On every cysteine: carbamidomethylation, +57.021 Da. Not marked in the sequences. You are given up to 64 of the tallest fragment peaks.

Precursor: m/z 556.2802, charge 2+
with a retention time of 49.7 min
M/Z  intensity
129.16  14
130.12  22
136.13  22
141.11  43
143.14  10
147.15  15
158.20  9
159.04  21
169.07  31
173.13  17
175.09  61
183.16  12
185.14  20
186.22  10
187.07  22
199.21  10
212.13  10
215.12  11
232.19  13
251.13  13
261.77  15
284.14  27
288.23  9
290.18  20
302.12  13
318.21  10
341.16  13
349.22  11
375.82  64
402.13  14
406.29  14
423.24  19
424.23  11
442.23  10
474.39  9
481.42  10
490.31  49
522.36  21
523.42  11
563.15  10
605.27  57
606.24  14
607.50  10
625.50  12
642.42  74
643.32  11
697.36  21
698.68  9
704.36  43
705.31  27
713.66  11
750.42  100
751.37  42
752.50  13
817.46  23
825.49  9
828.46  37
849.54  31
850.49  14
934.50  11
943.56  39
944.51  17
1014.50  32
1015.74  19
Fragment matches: 175.09 -> y1 +R, 288.23 -> y2 +L, 474.39 -> y3 +W, 642.42 -> y5 +PA, 828.46 -> y7 +GE, 943.56 -> y8 +D, 1014.50 -> y9 +A, 169.07 -> b2 +PA, 284.14 -> b3 +D, 341.16 -> b4 +G, 141.11 -> a2, 442.23 -> a5, 159.04 -> Imm-W, 643.32 -> y5 isotope, 944.51 -> y8 isotope
Candidate sequences:
1. PADGEPAWLR - firm
Modifications: none
Theoretical neutral mass: 1110.5458 Da
Mass error: +0.0 ppm
Cleavages seen: 8 of 9
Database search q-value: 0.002
Protein match: Biphenyl-2,3-diol 1,2-dioxygenase (MSMEG_6036, A0R522)
Organism: Mycolicibacterium smegmatis
Precursor neutral mass: 1110.546 Da

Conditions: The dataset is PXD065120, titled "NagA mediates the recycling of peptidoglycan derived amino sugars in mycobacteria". Biological source: Mycolicibacterium smegmatis. The sample: material: whole cells; medium: Middlebrook 7H9; time: mid-exponential phase (OD600 0.8); genotype: wild type. Proteins were cut into peptides with trypsin. Spectra from Orbitrap Fusion. MS2 resolution: low (0.5 m/z tolerance).